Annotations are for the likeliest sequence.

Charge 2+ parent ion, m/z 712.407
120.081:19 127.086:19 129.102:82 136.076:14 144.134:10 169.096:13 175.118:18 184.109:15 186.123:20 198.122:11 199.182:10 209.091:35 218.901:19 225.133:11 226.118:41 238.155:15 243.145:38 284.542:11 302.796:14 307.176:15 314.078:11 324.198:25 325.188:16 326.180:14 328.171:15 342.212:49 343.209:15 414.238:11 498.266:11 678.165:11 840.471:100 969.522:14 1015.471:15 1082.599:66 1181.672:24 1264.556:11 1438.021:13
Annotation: y1 = 175.118, y3 = 343.209, y4 = 414.238, y8 = 840.471, y9 = 969.522, y10 = 1082.599, y11 = 1181.672, b2 = 243.145, b3 = 342.212, y3-NH3 = 326.180, b2-H2O = 225.133, b2-NH3 = 226.118, b3-H2O = 324.198, b3-NH3 = 325.188, internal AP = 169.096, internal PMV = 328.171
Peptide: NKVLEPMVVAPAR (95%)
Mods: none; Theoretical neutral mass: 1422.8017 Da; Share of listed intensity explained: 55%; Bonds covered: 7 of 12; Neutral mass: 1422.799 Da; Order not fixed by the main ion series: N1-K2, P6-V9, P11-A12

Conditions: The sample: material: conidial surface peptides (trypsin shaving); medium: potato dextrose agar. Cleavage enzyme: trypsin. The mass spectrometer was Q Exactive HF.